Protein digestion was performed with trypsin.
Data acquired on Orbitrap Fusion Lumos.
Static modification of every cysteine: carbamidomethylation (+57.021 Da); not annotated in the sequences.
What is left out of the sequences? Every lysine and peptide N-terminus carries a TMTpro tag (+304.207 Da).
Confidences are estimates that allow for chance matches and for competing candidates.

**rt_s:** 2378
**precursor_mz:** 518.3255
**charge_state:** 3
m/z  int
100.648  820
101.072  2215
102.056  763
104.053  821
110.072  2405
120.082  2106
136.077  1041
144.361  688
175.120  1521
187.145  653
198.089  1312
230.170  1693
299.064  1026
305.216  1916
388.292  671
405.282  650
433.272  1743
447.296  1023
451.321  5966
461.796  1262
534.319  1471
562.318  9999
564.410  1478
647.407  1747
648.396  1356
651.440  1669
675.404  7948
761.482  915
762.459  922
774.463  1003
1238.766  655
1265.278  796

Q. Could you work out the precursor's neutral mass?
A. Evaluating 3 × (m/z − 1.00728) gives 1551.955 Da.

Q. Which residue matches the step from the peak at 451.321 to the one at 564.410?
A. For a gap of 113.089, the match is leucine or isoleucine (L/I), with residue mass 113.084.

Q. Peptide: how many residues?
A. 9 residues in total.

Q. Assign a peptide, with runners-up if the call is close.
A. GAELVQSLK (near certain)

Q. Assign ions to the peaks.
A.
  101.072 imm. Q
  102.056 imm. E
  305.216 whole tag
  405.282 a2+
  433.272 b2+
  451.321 y1+
  534.319 a3+
  562.318 b3+
  564.410 y2+
  647.407 a4+
  651.440 y3+
  675.404 b4+
  761.482 y4-H2O+
  762.459 y4-NH3+
  774.463 b5+

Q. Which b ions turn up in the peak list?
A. b2, b3, b4 and b5.